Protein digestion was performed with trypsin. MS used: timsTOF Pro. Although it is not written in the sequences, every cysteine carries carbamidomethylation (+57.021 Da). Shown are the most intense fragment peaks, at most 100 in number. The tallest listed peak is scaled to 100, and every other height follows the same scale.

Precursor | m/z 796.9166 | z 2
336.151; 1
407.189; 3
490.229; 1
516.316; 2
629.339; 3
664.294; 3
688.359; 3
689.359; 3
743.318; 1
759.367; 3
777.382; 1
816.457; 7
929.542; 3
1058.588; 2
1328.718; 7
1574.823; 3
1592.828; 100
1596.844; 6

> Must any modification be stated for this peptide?
Nope.

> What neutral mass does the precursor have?
1591.819 Da [(m/z − 1.00728) × 2].

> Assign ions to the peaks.
336.151 b3
407.189 b4
516.316 y4
629.339 y11++
664.294 b6
688.359 y6
759.367 b7-H2O
777.382 b7
816.457 y7
929.542 y8
1058.588 y9
1328.718 y12
1592.828 prec

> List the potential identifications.
TYAAQELKGDELVR [0.99]

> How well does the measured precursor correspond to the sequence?
The mass error is -1.2 ppm, as the calculated m/z is 796.9176.